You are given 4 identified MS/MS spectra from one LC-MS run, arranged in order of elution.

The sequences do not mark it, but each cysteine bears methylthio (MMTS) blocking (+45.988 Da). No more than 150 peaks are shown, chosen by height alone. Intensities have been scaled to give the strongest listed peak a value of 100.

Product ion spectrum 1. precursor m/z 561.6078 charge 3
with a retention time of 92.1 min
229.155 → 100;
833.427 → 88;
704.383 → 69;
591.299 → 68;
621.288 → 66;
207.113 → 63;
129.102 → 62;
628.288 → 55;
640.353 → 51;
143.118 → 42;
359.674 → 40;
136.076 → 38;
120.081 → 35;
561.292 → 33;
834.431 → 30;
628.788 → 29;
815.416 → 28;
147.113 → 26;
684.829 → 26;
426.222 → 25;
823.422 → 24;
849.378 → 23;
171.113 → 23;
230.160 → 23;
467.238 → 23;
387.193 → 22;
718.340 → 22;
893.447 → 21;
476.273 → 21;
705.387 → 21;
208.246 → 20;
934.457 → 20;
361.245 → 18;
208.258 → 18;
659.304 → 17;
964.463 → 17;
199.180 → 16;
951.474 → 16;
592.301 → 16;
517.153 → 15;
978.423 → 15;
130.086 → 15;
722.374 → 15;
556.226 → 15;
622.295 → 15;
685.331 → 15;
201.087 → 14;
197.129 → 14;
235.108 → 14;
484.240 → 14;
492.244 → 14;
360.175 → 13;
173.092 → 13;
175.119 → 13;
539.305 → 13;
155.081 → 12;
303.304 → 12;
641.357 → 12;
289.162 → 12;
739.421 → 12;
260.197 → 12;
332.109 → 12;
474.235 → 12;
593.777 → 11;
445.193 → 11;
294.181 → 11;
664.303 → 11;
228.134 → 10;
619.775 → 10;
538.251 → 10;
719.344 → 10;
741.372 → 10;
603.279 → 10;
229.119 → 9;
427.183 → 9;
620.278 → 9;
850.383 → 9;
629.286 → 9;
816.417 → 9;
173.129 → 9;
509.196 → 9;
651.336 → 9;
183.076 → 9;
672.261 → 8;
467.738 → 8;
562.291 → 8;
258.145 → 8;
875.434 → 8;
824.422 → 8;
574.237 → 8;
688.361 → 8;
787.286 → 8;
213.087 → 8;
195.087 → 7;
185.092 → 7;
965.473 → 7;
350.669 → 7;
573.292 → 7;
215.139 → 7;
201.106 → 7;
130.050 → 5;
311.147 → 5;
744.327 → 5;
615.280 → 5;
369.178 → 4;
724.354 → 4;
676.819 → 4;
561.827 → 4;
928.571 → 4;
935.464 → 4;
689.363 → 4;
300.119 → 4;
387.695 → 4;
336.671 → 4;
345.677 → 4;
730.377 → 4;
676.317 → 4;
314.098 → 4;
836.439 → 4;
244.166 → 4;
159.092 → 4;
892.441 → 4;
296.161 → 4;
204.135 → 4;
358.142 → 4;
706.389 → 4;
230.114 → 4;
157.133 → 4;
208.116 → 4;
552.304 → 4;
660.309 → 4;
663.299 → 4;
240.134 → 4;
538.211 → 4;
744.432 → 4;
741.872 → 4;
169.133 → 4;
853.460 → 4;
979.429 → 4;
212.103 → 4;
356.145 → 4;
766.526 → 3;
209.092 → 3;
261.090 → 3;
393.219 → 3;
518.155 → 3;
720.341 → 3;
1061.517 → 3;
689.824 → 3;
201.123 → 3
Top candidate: SFKEEPMEIDDTIK with an M+1 precursor [confident, 99%]
Formula: C73H116N16O27S
Matched intensity: 44%
Interpreted peaks: 147.113 = y1 +K, 260.197 = y2 +I, 361.245 = y3 +T, 476.273 = y4 +D, 591.299 = y5 +D, 704.383 = y6 +I, 833.427 = y7 +E, 964.463 = y8 +M, 1061.517 = y9 +P, 724.354 = y12²⁺ +KEE, 235.108 = b2 +SF, 492.244 = b4 +KE, 621.288 = b5 +E, 311.147 = b5²⁺, 718.340 = b6 +P, 359.674 = b6²⁺, 849.378 = b7 +M, 978.423 = b8 +E, 129.102 = y1-H2O, 130.086 = y1-NH3, 573.292 = y5-H2O, 815.416 = y7-H2O, 474.235 = b4-H2O, 603.279 = b5-H2O, 350.669 = b6-H2O²⁺, 207.113 = a2, 314.098 = int. DDT-H2O, 332.109 = int. DDT, 356.145 = int. EEP, 358.142 = int. EPM, 445.193 = int. IDDT, 484.240 = int. KEEP, 120.081 = F immonium, 208.116 = a2 M+1, 360.175 = b6²⁺ M+1, 592.301 = y5 M+1, 622.295 = b5 M+1, 705.387 = y6 M+1, 706.389 = y6 M+2, 719.344 = b6 M+1, 720.341 = b6 M+2, 816.417 = y7-H2O M+1, 834.431 = y7 M+1, 850.383 = b7 M+1, 965.473 = y8 M+1, 979.429 = b8 M+1

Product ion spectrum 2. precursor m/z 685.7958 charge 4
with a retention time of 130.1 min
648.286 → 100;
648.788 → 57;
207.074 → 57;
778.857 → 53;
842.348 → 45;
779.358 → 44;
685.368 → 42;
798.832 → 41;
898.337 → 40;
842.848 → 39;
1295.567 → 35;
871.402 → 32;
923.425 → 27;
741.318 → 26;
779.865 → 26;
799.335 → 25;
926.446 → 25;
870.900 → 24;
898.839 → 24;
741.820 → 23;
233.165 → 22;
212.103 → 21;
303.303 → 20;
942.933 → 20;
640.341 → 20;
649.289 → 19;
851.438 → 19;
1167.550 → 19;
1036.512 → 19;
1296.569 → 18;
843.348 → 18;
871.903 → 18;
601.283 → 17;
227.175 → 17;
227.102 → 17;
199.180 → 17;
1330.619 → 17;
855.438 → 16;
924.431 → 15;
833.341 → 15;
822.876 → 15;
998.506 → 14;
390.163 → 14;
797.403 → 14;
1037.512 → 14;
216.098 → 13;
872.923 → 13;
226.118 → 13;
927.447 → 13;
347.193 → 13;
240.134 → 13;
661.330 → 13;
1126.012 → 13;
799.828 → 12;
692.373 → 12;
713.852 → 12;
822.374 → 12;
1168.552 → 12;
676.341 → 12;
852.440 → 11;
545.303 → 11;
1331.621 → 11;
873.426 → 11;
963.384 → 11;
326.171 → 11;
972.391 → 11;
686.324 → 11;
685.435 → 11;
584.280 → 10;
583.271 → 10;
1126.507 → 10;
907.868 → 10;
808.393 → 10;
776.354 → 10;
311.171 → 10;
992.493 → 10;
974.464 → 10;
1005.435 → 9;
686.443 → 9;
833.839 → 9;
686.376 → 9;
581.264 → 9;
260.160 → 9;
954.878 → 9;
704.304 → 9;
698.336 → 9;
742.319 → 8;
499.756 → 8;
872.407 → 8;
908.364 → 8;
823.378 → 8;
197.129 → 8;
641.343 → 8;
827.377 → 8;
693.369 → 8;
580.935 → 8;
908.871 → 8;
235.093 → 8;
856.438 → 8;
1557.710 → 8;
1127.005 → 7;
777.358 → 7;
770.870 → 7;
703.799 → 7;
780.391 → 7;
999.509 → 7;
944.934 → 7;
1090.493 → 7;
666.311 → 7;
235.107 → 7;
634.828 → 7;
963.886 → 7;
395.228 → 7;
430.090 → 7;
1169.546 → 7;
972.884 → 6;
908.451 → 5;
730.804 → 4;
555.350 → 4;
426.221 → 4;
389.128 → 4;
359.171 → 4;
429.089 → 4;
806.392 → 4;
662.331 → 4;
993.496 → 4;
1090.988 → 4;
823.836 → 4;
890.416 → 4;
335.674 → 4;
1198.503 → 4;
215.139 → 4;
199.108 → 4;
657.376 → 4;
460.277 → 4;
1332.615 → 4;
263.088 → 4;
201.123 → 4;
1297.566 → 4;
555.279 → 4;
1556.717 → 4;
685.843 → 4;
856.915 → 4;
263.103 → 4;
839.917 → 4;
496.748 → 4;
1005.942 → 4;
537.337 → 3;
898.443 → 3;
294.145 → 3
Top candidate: EKEDVPVEMSN(+0.98)GEPGCHYFEQLR [confident, 99%]
Formula: C116H174N30O41S3
Matched intensity: 37%
Interpreted peaks: 545.303 = y4, 692.373 = y5 +F, 855.438 = y6 +Y, 992.493 = y7 +H, 496.748 = y7²⁺, 1198.503 = y9 +GC, 1295.567 = y10 +P, 648.286 = y10²⁺, 741.318 = y12²⁺ +GE, 798.832 = y13²⁺ +N(+0.98), 842.348 = y14²⁺ +S, 907.868 = y15²⁺ +M, 972.391 = y16²⁺ +E, 601.283 = b5, 698.336 = b6 +P, 797.403 = b7 +V, 926.446 = b8 +E, 703.799 = y11-H2O²⁺, 833.341 = y14-H2O²⁺, 963.384 = y16-H2O²⁺, 240.134 = b2-H2O, 583.271 = b5-H2O, 326.171 = int. PVE, 389.128 = int. SN(+0.98)GE, 648.788 = y10²⁺ M+1, 649.289 = y10²⁺ M+2, 704.304 = y11-H2O²⁺ M+1, 741.820 = y12²⁺ M+1, 742.319 = y12²⁺ M+2, 799.335 = y13²⁺ M+1, 833.839 = y14-H2O²⁺ M+1, 842.848 = y14²⁺ M+1, 843.348 = y14²⁺ M+2, 856.438 = y6 M+1, 908.364 = y15²⁺ M+1, 908.871 = y15²⁺ M+2, 927.447 = b8 M+1, 963.886 = y16-H2O²⁺ M+1, 993.496 = y7 M+1, 1296.569 = y10 M+1, 1297.566 = y10 M+2

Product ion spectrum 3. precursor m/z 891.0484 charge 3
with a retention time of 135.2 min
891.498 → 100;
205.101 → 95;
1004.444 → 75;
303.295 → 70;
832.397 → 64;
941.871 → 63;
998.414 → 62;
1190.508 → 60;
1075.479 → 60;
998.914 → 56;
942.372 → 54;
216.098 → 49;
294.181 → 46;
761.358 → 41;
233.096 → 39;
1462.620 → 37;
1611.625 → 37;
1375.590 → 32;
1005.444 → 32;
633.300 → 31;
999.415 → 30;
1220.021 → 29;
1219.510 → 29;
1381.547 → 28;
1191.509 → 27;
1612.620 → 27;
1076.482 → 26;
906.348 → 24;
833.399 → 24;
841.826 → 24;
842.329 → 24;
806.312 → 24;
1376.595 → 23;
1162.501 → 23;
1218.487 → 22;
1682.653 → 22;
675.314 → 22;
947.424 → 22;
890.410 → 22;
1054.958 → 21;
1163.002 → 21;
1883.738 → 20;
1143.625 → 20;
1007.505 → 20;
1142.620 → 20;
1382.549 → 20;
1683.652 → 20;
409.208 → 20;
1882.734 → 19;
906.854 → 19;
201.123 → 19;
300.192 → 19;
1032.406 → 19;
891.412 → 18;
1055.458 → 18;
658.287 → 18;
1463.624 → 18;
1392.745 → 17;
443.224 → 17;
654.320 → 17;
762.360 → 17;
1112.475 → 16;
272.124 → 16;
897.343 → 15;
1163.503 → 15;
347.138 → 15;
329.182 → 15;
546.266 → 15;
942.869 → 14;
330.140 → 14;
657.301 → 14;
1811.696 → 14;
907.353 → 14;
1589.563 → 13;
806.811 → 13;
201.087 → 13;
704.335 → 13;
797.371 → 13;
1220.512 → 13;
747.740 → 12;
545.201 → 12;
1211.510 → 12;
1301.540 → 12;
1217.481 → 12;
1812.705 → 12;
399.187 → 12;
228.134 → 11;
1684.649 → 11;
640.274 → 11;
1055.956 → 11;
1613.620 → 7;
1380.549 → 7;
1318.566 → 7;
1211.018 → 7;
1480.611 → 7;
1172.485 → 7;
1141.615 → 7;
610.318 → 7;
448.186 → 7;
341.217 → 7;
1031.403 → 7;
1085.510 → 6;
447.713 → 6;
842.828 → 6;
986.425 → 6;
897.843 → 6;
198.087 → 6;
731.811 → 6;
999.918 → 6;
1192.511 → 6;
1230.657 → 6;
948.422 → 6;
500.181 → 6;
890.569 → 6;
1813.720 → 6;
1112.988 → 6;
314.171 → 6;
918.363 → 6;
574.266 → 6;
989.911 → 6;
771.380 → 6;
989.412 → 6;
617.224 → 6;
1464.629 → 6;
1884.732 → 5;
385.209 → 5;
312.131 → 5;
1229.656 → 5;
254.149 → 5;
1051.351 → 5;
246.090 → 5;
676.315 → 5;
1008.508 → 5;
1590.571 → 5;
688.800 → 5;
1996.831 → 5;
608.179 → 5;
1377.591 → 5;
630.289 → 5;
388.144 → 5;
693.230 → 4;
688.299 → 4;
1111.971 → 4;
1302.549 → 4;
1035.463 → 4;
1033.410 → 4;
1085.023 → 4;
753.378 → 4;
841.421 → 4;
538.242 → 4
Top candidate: TMNTNLLAEACSGQDAGDAGASHDFK with an M+1 precursor [confident, 99%]
Formula: C107H168N32O42S3
Matched intensity: 73%
Interpreted peaks: 294.181 = y2 +FK, 409.208 = y3 +D, 546.266 = y4 +H, 633.300 = y5 +S, 704.335 = y6 +A, 761.358 = y7 +G, 832.397 = y8 +A, 947.424 = y9 +D, 1004.444 = y10 +G, 1075.479 = y11 +A, 538.242 = y11²⁺, 1190.508 = y12 +D, 1318.566 = y13 +Q, 1375.590 = y14 +G, 688.299 = y14²⁺, 1462.620 = y15 +S, 731.811 = y15²⁺, 1611.625 = y16 +C, 806.312 = y16²⁺, 1682.653 = y17 +A, 841.826 = y17²⁺, 1811.696 = y18 +E, 906.348 = y18²⁺, 1882.734 = y19 +A, 941.871 = y19²⁺, 998.414 = y20²⁺ +L, 1054.958 = y21²⁺ +L, 1111.971 = y22²⁺ +N, 1162.501 = y23²⁺ +T, 233.096 = b2 +TM, 347.138 = b3 +N, 448.186 = b4 +T, 675.314 = b6 +NL, 1480.611 = b14, 986.425 = y10-H2O, 1301.540 = y13-NH3, 897.343 = y18-H2O²⁺, 989.412 = y20-H2O²⁺, 1211.018 = y24-NH3²⁺, 545.201 = b5-NH3, 657.301 = b6-H2O, 658.287 = b6-NH3, 841.421 = b8-H2O, 205.101 = a2, 198.087 = int. NT-H2O, 201.087 = int. AE, 216.098 = int. NT, 228.134 = int. NL, 246.090 = int. MN, 272.124 = int. AEA, 312.131 = int. NTN-H2O, 314.171 = int. LAE, 329.182 = int. TNL, 330.140 = int. NTN, 341.217 = int. NLL, 385.209 = int. LAEA, 388.144 = int. SGQD, 443.224 = int. NTNL, 676.315 = b6 M+1, 688.800 = y14²⁺ M+1, 762.360 = y7 M+1, 806.811 = y16²⁺ M+1, 833.399 = y8 M+1, 842.329 = y17²⁺ M+1, 842.828 = y17²⁺ M+2, 897.843 = y18-H2O²⁺ M+1, 906.854 = y18²⁺ M+1, 907.353 = y18²⁺ M+2, 942.372 = y19²⁺ M+1, 942.869 = y19²⁺ M+2, 948.422 = y9 M+1, 989.911 = y20-H2O²⁺ M+1, 998.914 = y20²⁺ M+1, 999.415 = y20²⁺ M+2, 999.918 = y20²⁺ M+3, 1005.444 = y10 M+1, 1055.458 = y21²⁺ M+1, 1055.956 = y21²⁺ M+2, 1076.482 = y11 M+1, 1112.475 = y22²⁺ M+1, 1163.002 = y23²⁺ M+1, 1163.503 = y23²⁺ M+2, 1191.509 = y12 M+1, 1192.511 = y12 M+2, 1211.510 = y24-NH3²⁺ M+1, 1302.549 = y13-NH3 M+1, 1376.595 = y14 M+1, 1377.591 = y14 M+2, 1463.624 = y15 M+1, 1464.629 = y15 M+2, 1612.620 = y16 M+1, 1613.620 = y16 M+2, 1683.652 = y17 M+1, 1684.649 = y17 M+2, 1812.705 = y18 M+1, 1813.720 = y18 M+2, 1883.738 = y19 M+1, 1884.732 = y19 M+2

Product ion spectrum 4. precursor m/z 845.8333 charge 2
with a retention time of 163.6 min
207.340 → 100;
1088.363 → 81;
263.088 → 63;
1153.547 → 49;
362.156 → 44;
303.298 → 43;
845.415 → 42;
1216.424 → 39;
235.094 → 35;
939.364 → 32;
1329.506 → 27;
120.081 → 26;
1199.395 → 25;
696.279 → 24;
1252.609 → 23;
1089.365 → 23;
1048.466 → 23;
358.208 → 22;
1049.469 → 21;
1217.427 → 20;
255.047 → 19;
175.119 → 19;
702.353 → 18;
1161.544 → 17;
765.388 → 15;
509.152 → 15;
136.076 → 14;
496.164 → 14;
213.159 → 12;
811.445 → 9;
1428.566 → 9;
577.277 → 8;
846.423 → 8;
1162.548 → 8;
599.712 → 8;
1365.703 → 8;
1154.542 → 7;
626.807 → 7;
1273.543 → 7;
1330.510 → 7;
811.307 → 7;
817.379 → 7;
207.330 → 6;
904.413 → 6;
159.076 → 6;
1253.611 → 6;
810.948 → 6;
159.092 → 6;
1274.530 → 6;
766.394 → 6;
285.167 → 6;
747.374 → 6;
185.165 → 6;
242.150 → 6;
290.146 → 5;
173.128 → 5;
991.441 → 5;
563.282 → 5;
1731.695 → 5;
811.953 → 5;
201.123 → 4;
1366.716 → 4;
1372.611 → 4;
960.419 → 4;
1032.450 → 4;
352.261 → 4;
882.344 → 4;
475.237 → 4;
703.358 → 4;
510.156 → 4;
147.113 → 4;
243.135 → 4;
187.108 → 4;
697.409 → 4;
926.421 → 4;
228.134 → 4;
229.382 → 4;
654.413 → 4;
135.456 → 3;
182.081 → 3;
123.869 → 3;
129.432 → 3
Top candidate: CIVLQCGADSLGCDR [confident, 99%]
Formula: C64H111N19O22S6
Matched intensity: 44%
Interpreted peaks: 175.119 = y1 +R, 290.146 = y2 +D, 496.164 = y4 +GC, 696.279 = y6 +SL, 811.307 = y7 +D, 882.344 = y8 +A, 939.364 = y9 +G, 1088.363 = y10 +C, 1216.424 = y11 +Q, 1329.506 = y12 +L, 1428.566 = y13 +V, 263.088 = b2 +CI, 362.156 = b3 +V, 475.237 = b4 +L, 1199.395 = y11-NH3, 599.712 = y11-H2O²⁺, 235.094 = a2, 173.128 = int. SL-CO, 185.165 = int. IV-CO, 201.123 = int. SL, 213.159 = int. IV, 242.150 = int. LQ, 1089.365 = y10 M+1, 1217.427 = y11 M+1, 1330.510 = y12 M+1

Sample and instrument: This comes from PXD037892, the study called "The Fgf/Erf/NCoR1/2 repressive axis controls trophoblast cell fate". In terms of species, the sample is from Mus musculus. Conditions of this sample: strain: TSGFP trophoblast stem cell line; material: trophoblast stem cells; genotype: Tbl1x-3xFlag overexpression; treatment: PD0325901; dose: 3 µM; extract: anti-FLAG co-immunoprecipitation of nuclear extract, on-bead digest; method: Q Exactive HF. Proteins were digested with trypsin. Fragmented using HCD.